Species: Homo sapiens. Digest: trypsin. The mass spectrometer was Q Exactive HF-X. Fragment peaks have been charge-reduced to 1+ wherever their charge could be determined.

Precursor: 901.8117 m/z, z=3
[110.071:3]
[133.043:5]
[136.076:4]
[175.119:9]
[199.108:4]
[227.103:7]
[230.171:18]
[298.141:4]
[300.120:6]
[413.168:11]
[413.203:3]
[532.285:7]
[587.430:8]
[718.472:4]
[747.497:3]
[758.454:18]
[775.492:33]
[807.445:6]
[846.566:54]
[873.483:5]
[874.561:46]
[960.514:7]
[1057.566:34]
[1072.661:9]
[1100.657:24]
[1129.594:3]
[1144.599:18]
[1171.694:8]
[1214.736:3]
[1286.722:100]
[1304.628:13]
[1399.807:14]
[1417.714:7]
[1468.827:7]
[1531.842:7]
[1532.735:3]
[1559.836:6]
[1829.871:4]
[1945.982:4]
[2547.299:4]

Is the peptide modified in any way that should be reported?
Yes. What should be reported: a TMT 6/10/11-plex tag on the N-terminus, a TMT 6/10/11-plex tag on K1 and carbamidomethylation on C10.

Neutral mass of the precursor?
2702.413 Da; that is (m/z − 1.00728) times 3.

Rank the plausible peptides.
[TMT6plex]-K[TMT6plex]MGVPEADLC[Carbamidomethyl]SPSDLLQGTAR
Conf.: 0.99
Not ruled out: none found

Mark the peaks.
{"133.043": "imm. C(cam)", "175.119": "y1", "199.108": "int PE-28", "227.103": "int PE", "230.171": "tag ion", "298.141": "int PEA", "300.120": "int PSD", "413.168": "int PEAD", "413.203": "int PSDL", "532.285": "y5", "587.430": "b1", "718.472": "b2", "747.497": "a3", "758.454": "y7", "775.492": "b3", "846.566": "a4", "873.483": "y8", "874.561": "b4", "960.514": "y9", "1057.566": "y10", "1072.661": "a6", "1100.657": "b6", "1144.599": "y11", "1171.694": "b7", "1286.722": "b8", "1304.628": "y12", "1399.807": "b9", "1417.714": "y13", "1531.842": "a10", "1532.735": "y14", "1559.836": "b10", "1829.871": "y17", "1945.982": "b14"}

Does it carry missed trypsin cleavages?
1; cleavage was missed after K1.